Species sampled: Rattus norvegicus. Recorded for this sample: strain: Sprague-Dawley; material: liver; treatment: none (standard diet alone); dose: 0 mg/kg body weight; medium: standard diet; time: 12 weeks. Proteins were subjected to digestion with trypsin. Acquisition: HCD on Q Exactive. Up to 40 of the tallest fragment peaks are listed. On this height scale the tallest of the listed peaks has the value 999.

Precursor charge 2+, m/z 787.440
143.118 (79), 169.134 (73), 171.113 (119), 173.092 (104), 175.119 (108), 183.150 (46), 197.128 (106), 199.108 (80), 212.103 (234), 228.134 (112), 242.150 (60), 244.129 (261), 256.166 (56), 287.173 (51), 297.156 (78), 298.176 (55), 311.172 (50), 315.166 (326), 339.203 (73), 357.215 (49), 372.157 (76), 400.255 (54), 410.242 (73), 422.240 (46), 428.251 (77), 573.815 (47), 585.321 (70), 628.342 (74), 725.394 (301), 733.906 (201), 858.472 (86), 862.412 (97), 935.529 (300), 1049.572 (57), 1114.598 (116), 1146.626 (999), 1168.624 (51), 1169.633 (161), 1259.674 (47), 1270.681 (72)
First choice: TAAALPNPIPNPEIR
Confidence in the match: 99%
Modifications: none; Elemental formula: C70H116N20O21; Calculated monoisotopic mass: 1572.8624 Da; Share of listed intensity explained: 63%; Backbone bonds with an ion: 9 of 14; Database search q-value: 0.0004; Protein: Aldehyde dehydrogenase X, mitochondrial (Aldh1b1, Q66HF8); Position in protein: 23-37; Protein's organism: Rattus norvegicus; Stretches of unproven order: T1-A2, P8-I9, N11-I14
Peak assignments: 173.092 b(2)+ | 175.119 y(1)+ | 212.103 int PN | 244.129 b(3)+ | 256.166 int AAL | 287.173 a(4)+ | 297.156 b(4)-H2O+ | 315.166 b(4)+ | 400.255 a(5)+ | 410.242 b(5)-H2O+ | 422.240 int LPNP | 428.251 b(5)+ | 573.815 y(10)++ | 628.342 y(5)+ | 725.394 y(6)+ | 935.529 y(8)+ | 1049.572 y(9)+ | 1146.626 y(10)+